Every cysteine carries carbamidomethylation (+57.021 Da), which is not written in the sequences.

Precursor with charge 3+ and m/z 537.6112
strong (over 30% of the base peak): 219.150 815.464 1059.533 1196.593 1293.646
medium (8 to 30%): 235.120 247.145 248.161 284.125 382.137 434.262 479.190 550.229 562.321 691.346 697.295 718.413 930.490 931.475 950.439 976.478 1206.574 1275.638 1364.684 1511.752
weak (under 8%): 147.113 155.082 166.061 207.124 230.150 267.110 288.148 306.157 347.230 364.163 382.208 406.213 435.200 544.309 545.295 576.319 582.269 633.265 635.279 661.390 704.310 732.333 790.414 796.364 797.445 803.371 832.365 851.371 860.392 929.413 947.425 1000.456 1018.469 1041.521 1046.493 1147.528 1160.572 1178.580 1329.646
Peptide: VFAPHEDPGVQSVTK [near certain, 99%]
Mods: none
Elemental formula: C72H111N19O23
Monoisotopic mass: 1609.8100 Da
Mass error: +1.1 ppm
Intensity explained: 78%
Source protein: Transaldolase (g.24552, A0A1B6FT49)
Position in protein: 204-218
Neutral mass: 1609.812 Da
Peak assignments: 147.113 y1; 155.082 PG internal; 207.124 PH-CO internal; 219.150 a2; 230.150 y2-H2O; 235.120 PH internal; 247.145 b2; 248.161 y2; 267.110 HE internal; 306.157 APH internal; 347.230 y3; 364.163 PHE internal; 382.137 HED internal; 382.208 PGVQ internal; 434.262 y4; 435.200 APHE internal; 479.190 PHED internal; 544.309 y5-H2O; 545.295 y5-NH3; 562.321 y5; 633.265 PHEDPG internal; 661.390 y6; 718.413 y7; 796.364 b7; 815.464 y8; 930.490 y9; 950.439 b9; 1041.521 y10-H2O; 1059.533 y10; 1178.580 y11-H2O; 1196.593 y11; 1275.638 y12-H2O; 1293.646 y12; 1364.684 y13; 1511.752 y14

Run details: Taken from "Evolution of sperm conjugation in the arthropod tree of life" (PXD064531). Experimental condition: organism: Cuerna striata; material: spermatostyles (pooled from several males); extract: SDS-PAGE gel slice, in-gel tryptic digest; fraction: gel slice 4. Protease for the digest: trypsin. MS/MS acquired on Orbitrap Fusion Lumos.